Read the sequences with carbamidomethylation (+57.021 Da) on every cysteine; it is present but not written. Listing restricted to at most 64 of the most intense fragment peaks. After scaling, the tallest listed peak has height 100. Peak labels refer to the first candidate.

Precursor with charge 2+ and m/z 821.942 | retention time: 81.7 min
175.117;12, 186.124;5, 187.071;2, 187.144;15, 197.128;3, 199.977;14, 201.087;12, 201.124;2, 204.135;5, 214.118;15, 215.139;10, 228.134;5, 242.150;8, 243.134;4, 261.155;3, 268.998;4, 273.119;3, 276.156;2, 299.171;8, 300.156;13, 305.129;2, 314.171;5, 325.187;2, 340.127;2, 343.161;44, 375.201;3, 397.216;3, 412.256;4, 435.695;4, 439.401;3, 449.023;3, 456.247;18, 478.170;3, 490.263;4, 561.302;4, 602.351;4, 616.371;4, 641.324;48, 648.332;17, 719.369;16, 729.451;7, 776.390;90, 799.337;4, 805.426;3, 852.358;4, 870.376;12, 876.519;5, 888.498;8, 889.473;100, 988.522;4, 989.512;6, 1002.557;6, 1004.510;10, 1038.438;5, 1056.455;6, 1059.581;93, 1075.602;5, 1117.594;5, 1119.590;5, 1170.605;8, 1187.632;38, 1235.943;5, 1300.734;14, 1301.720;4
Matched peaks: 175.117: y1; 186.124: a2; 201.087: int AE; 201.124: int TV; 214.118: b2; 215.139: int EL-CO; 242.150: int LQ; 243.134: int EL; 273.119: y2-NH3; 299.171: int LQG; 314.171: int AEL; 343.161: b3; 412.256: int LQGI; 456.247: b4; 490.263: y4; 561.302: y5; 641.324: b6; 648.332: y6; 719.369: y7; 776.390: y8; 889.473: y9; 1002.557: y10; 1059.581: y11; 1170.605: y12-NH3; 1187.632: y12; 1300.734: y13
Candidates, best first:
* [Carbamyl]-VAELQGILGASATVDR 90%
Molecular formula: C69H119N21O25; Theoretical neutral mass: 1641.8686 Da; Explained intensity: 75%; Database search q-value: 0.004; Measured neutral mass: 1641.869 Da

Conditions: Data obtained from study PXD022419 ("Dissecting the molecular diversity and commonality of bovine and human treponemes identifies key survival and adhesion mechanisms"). Digestion: trypsin. The measurements were made on Q Exactive.